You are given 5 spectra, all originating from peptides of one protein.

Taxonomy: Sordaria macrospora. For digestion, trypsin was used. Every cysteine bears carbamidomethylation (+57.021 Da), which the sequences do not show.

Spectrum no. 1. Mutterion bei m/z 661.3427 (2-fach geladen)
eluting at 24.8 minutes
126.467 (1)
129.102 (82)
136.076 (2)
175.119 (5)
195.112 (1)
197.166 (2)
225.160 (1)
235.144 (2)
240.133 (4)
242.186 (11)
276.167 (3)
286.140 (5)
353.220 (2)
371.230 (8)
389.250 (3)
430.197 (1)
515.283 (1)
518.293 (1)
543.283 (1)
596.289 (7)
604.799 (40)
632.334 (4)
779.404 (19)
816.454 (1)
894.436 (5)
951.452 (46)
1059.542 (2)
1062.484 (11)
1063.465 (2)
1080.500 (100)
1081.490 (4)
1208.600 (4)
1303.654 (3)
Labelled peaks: 175.119: y1; 276.167: y2; 389.250: y3; 518.293: y4; 632.334: y5; 779.404: y6; 894.436: y7; 951.452: y8; 1080.500: y9; 1208.600: y10; 604.799: y10(2+); 242.186: b2; 371.230: b3; 543.283: b5; 1062.484: y9-H2O; 1063.465: y9-NH3; 596.289: y10-NH3(2+); 225.160: b2-NH3; 353.220: b3-H2O; 515.283: a5
Peptide matches: {"IKEGDFNEITR": 0.99}

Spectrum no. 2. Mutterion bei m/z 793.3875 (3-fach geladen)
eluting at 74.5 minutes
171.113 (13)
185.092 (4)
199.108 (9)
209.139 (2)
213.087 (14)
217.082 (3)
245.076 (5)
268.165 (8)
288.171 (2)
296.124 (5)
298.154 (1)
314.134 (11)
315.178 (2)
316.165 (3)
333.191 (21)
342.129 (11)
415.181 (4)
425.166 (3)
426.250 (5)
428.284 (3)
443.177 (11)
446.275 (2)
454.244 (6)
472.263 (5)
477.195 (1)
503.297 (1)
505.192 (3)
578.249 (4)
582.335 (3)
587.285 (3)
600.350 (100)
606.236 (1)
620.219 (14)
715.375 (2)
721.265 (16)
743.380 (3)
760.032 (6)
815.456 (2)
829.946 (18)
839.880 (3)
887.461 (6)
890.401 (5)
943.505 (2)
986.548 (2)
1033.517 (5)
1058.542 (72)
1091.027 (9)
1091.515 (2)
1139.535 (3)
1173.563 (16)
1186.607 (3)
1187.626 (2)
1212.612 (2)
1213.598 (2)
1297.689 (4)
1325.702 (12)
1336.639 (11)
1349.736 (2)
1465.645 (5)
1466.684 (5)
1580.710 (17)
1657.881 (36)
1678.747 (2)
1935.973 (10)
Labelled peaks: 333.191: y2; 446.275: y3; 503.297: y4; 600.350: y5; 715.375: y6; 1657.881: y14; 1935.973: y16; 199.108: b2; 314.134: b3; 443.177: b4; 606.236: b5; 721.265: b6; 316.165: y2-NH3; 1325.702: y11-NH3; 296.124: b3-H2O; 425.166: b4-H2O; 171.113: a2; 415.181: a4; 578.249: a5; 185.092: int PD-CO; 213.087: int PD; 217.082: int DE-CO; 245.076: int DE; 268.165: int PGL; 342.129: int PDE; 454.244: int PGLW; 472.263: int PAFR; 505.192: int PDEY; 587.285: int PFVQD; 620.219: int PDEYD
Peptide matches: {"TPDEYDPAFRPFVQDPGLWK": 0.99}

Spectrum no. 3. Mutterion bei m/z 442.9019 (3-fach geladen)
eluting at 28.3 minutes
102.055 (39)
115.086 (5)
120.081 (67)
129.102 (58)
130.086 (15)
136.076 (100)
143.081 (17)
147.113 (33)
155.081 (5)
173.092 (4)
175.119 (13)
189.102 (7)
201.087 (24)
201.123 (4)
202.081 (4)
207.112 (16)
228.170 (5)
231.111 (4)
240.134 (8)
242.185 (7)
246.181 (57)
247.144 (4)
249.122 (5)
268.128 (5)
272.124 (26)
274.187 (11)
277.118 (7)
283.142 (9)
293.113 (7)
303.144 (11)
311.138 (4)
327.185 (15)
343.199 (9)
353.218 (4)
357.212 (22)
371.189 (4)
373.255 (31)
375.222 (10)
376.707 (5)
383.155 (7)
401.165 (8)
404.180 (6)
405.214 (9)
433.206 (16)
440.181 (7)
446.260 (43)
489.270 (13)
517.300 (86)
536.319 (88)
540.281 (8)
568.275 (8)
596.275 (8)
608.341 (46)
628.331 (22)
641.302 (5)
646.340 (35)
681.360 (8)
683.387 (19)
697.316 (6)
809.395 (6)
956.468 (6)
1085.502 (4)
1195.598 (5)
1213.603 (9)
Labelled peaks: 147.113: y1; 246.181: y2; 375.222: y3; 446.260: y4; 517.300: y5; 646.340: y6; 809.395: y7; 956.468: y8; 1085.502: y9; 1213.603: y10; 242.185: b2; 681.360: b5; 129.102: y1-H2O; 130.086: y1-NH3; 228.170: y2-H2O; 357.212: y3-H2O; 628.331: y6-H2O; 1195.598: y10-H2O; 353.218: b3-H2O; 115.086: int AA-CO; 143.081: int AA; 173.092: int EA-CO; 201.087: int EA; 249.122: int EF-CO; 272.124: int EAA; 277.118: int EF; 283.142: int FY-CO; 293.113: int YE; 311.138: int FY; 371.189: int AAEV; 401.165: int EAAE; 405.214: int KEF; 440.181: int EFY; 568.275: int KEFY; 102.055: E immonium; 120.081: F immonium; 136.076: Y immonium
Peptide matches: {"IKEFYEAAEVK": 0.99}

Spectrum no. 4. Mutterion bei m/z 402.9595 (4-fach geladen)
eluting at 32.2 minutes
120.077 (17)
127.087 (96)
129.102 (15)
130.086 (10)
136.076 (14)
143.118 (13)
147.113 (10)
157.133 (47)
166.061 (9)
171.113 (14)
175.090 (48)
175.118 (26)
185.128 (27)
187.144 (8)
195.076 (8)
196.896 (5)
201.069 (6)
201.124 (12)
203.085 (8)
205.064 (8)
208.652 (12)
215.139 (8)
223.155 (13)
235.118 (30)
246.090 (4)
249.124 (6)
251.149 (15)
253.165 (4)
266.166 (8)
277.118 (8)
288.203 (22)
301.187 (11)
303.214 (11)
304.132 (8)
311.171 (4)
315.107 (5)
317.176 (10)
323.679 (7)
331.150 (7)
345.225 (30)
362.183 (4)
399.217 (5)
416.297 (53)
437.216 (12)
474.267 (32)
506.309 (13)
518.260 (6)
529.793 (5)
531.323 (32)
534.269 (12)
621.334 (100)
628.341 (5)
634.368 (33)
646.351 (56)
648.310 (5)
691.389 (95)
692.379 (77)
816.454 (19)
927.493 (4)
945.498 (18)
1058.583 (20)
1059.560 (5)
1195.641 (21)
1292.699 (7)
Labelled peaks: 147.113: y1; 303.214: y2; 416.297: y3; 208.652: y3(2+); 531.323: y4; 266.166: y4(2+); 646.351: y5; 323.679: y5(2+); 816.454: y7; 945.498: y8; 1058.583: y9; 529.793: y9(2+); 1195.641: y10; 399.217: y10(3+); 1292.699: y11; 203.085: b2; 129.102: y1-H2O; 130.086: y1-NH3; 628.341: y5-H2O; 927.493: y8-H2O; 175.090: a2; 437.216: int HLEG; 534.269: int PHLEG
Peptide matches: {"AMNPHLEGLDDIRK": 0.99}

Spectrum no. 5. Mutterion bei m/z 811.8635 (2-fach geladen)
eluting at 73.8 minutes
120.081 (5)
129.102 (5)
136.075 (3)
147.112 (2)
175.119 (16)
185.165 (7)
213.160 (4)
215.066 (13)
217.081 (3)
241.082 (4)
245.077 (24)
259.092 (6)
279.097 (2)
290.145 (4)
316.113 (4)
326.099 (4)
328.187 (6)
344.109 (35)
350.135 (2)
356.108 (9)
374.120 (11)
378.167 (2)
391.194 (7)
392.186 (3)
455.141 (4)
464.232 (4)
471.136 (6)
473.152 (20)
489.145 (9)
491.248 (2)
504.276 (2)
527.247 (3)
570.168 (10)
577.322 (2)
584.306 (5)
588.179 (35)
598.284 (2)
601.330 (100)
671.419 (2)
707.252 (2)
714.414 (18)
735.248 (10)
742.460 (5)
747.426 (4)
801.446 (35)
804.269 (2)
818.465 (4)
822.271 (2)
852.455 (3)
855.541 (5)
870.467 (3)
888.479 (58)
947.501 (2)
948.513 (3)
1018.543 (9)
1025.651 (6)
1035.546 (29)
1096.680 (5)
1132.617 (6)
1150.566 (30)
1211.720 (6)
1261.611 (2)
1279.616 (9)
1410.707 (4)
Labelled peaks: 175.119: y1; 290.145: y2; 391.194: y3; 504.276: y4; 601.330: y5; 714.414: y6; 801.446: y7; 888.479: y8; 1035.546: y9; 1150.566: y10; 1279.616: y11; 215.066: b2; 344.109: b3; 473.152: b4; 588.179: b5; 735.248: b6; 822.271: b7; 584.306: y5-NH3; 870.467: y8-H2O; 1261.611: y11-H2O; 326.099: b3-H2O; 455.141: b4-H2O; 570.168: b5-H2O; 804.269: b7-H2O; 316.113: a3; 707.252: a6; 217.081: int TD; 241.082: int EE-H2O; 245.077: int DE; 259.092: int EE; 350.135: int DFS; 356.108: int DEE-H2O; 374.120: int DEE; 489.145: int DEED; 120.081: F immonium
Peptide matches: {"[+42.0106]-GDEEDFSSLPLTDR": 0.99}

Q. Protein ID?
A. TOG domain-containing protein (SMACR_06093, A0A8S8ZKU9).

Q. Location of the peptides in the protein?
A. GDEEDFSSLPLTDR (2-15), TPDEYDPAFRPFVQDPGLWK (38-57), IKEGDFNEITR (319-329), AMNPHLEGLDDIRK (479-492), IKEFYEAAEVK (495-505).

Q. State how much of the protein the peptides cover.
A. Covered residues: 70/942 (7%).